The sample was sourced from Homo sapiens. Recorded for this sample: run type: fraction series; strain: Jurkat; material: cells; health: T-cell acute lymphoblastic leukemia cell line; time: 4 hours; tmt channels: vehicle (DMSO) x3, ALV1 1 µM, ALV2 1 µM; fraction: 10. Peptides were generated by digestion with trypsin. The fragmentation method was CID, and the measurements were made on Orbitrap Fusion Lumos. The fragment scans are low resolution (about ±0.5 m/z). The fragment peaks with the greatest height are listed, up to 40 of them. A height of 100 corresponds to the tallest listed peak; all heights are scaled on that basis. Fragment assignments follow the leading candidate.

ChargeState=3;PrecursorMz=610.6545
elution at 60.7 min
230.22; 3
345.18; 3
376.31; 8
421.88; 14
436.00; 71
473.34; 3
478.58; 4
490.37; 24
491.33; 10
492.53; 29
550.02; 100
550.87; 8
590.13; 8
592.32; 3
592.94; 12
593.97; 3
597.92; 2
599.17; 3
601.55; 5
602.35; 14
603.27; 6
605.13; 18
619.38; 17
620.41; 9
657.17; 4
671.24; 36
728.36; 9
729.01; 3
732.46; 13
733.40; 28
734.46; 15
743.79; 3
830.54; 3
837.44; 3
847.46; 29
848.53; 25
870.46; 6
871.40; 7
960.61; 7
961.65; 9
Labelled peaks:
| m/z | ion |
|---|---|
| 376.31 | y1 +K[+229.1629] |
| 490.37 | y2 +N |
| 619.38 | y3 +E |
| 732.46 | y4 +L |
| 847.46 | y5 +D |
| 960.61 | y6 +I |
| 345.18 | b1 +[+229.1629]-D |
| 602.35 | b3 +QE |
| 733.40 | b4 +M |
| 870.46 | b5 +H |
| 436.00 | b5^2 |
| 492.53 | b6^2 +I |
| 550.02 | b7^2 +D |
| 671.24 | b9^2 +LE |
| 830.54 | y5-NH3 |
| 491.33 | y2+i |
| 603.27 | b3+i |
| 734.46 | b4+i |
Proposed peptides:
1) [+229.1629]-DQEMHIDLENK[+229.1629] (secure)
Chemical formula: C72[13C]8H130N18[15N]2O26S
Calculated mass: 1828.9395 Da
Precursor mass error: +1.2 ppm
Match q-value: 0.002
From protein: Pre-mRNA-splicing factor CWC22 homolog (CWC22, Q9HCG8)
Protein positions: 805-815
Protein's organism: Homo sapiens
Neutral mass: 1828.942 Da